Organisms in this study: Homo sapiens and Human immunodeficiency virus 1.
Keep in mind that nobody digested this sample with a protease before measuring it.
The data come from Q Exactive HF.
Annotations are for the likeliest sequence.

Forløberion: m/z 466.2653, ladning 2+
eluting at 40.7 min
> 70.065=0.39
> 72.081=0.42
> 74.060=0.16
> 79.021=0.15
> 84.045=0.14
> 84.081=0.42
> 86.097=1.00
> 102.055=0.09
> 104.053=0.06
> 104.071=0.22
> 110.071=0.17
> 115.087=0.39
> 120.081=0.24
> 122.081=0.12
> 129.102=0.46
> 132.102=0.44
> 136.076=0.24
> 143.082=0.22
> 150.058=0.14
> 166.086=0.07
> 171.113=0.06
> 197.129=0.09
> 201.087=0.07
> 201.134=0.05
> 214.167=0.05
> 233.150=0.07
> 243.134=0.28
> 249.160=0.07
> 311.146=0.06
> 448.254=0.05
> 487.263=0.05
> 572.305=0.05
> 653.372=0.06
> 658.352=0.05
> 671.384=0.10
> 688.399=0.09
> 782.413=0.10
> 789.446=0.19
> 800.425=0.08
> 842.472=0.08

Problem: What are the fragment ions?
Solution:
ion	m/z
y1 +L	132.10
y6	688.40
y7 +T	789.45
b2 +AA	143.08
b5 +TSR	487.26
b7 +IA	671.38
b8 +E	800.43
y2-H2O	243.13
y8-H2O	842.47
b7-H2O	653.37
b8-H2O	782.41
a2	115.09
int AE	201.09
Imm-T	74.06
Imm-E-H2O	84.05
Imm-L/I	86.10
Imm-E	102.06

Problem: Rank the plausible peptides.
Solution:
#1 AATSRIAEL (0.99)

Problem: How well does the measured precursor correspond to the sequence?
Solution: m/z calculated: 466.2640. Resulting error: +2.8 ppm.

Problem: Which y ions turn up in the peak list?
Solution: y1, y6 and y7.

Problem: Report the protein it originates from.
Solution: Centrosomal protein of 55 kDa (CEP55, Q53EZ4, Homo sapiens), residues 134 to 142.